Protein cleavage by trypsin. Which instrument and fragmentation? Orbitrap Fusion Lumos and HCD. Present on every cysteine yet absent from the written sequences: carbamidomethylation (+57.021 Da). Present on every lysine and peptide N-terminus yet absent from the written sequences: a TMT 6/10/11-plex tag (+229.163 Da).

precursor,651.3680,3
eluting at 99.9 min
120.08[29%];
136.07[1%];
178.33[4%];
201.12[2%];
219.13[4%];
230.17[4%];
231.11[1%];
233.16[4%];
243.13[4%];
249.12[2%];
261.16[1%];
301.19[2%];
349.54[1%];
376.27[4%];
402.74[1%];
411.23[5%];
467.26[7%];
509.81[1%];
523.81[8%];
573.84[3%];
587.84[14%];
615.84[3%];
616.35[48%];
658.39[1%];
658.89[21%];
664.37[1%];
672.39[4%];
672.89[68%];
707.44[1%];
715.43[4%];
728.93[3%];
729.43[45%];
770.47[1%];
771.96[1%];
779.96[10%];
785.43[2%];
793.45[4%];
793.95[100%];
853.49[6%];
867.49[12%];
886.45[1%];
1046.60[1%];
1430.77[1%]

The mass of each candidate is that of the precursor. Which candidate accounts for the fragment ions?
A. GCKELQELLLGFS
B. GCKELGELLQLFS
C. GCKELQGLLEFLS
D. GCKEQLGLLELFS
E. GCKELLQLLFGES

Answer: C (GCKELQGLLEFLS). b and y ions with a match: 5 for A, 5 for B, 11 for C, 7 for D and 4 for E.

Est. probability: 0.99
Assignments:
219.13,y(2)
402.74,b(3)(2+)
467.26,b(4)(2+)
1046.60,b(5)
523.81,b(5)(2+)
587.84,b(6)(2+)
616.35,b(7)(2+)
672.89,b(8)(2+)
729.43,b(9)(2+)
793.95,b(10)(2+)
867.49,b(11)(2+)
201.12,y(2)-H2O
664.37,b(8)-NH3(2+)
785.43,b(10)-NH3(2+)
233.16,internal FL-CO
243.13,internal EL
261.16,internal FL
120.08,immonium F
230.17,cleaved tag